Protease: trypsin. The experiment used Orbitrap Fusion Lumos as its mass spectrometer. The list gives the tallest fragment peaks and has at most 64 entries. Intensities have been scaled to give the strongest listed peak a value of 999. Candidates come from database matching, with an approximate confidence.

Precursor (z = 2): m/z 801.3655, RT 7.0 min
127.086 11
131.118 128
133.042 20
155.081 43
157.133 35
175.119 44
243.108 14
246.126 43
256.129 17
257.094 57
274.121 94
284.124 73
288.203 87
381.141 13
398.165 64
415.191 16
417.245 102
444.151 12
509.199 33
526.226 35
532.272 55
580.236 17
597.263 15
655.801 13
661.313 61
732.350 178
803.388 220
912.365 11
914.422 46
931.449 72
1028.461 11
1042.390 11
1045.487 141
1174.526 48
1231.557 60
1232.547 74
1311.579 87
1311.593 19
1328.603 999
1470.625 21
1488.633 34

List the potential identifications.
IC(cam)PGENQAAEDELR, 0.99

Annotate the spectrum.
127.086 int PG-28; 133.042 imm C(cam); 155.081 int PG; 175.119 y1; 243.108 int NQ; 246.126 a2; 274.121 b2; 284.124 int PGE; 288.203 y2; 398.165 int PGEN; 417.245 y3; 444.151 int C(cam)PGE; 526.226 int PGENQ; 532.272 y4; 597.263 int PGENQA; 655.801 y12-18(2+); 661.313 y5; 732.350 y6; 803.388 y7; 914.422 y8-17; 931.449 y8; 1028.461 y9-17; 1045.487 y9; 1174.526 y10; 1231.557 y11; 1311.579 y12-17; 1328.603 y12; 1470.625 y13-18; 1488.633 y13

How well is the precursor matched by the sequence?
The calculated m/z comes out at 801.3648, for an error of +0.8 ppm.